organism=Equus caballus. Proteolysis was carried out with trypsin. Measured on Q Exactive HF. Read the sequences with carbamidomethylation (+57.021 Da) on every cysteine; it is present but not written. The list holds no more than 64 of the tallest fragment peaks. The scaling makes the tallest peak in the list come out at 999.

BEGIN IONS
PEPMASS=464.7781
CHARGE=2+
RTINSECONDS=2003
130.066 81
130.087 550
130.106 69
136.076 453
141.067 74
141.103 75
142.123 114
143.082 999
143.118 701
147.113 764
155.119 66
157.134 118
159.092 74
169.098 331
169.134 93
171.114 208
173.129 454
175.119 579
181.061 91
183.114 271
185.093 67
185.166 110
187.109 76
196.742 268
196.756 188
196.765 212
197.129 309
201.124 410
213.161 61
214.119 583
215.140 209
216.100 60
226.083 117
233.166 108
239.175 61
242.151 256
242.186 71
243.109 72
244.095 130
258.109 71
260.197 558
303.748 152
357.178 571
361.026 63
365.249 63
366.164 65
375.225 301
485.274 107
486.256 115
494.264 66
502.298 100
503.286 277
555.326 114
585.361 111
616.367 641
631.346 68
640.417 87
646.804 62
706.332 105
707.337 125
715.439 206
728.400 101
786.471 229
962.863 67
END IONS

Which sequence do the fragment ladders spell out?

The neutral mass calculated from the precursor m/z 464.7781 and charge 2+ is 927.542 Da.

Series: y; read from: C-terminus; start: water plus a proton (19.018):
y1 147.113: +128.095 = K
y2 260.197: +113.084 = L/I
y3 375.225: +115.028 = D
y4 503.286: +128.061 = Q
y5 616.367: +113.081 = L/I
y6 715.439: +99.072 = V
y7 786.471: +71.032 = A
Taking the last y ion from MH+ leaves 142.08 = perhaps A + A

We read the b series from the N-terminus, starting from a proton (1.007):
b2 143.082: +142.075 = perhaps A + A
b3 214.119: +71.037 = A

Reading, N- to C-terminus: [142.075]AVLQDLK (unresolved stretches are given as masses). Leu and Ile weigh the same, so both are written L.

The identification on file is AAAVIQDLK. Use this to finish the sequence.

The gap of 142.075 is AA, calculated 142.074.
Total: 927.539 Da calculated, 927.542 Da from the precursor.

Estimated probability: 0.99
Peak identities:
- 130.09: y1-NH3
- 143.08: b2
- 147.11: y1
- 214.12: b3
- 242.15: int. AAV
- 242.19: y2-H2O
- 260.20: y2
- 357.18: int. IQD
- 375.23: y3
- 485.27: y4-H2O
- 486.26: y4-NH3
- 503.29: y4
- 616.37: y5
- 715.44: y6
- 786.47: y7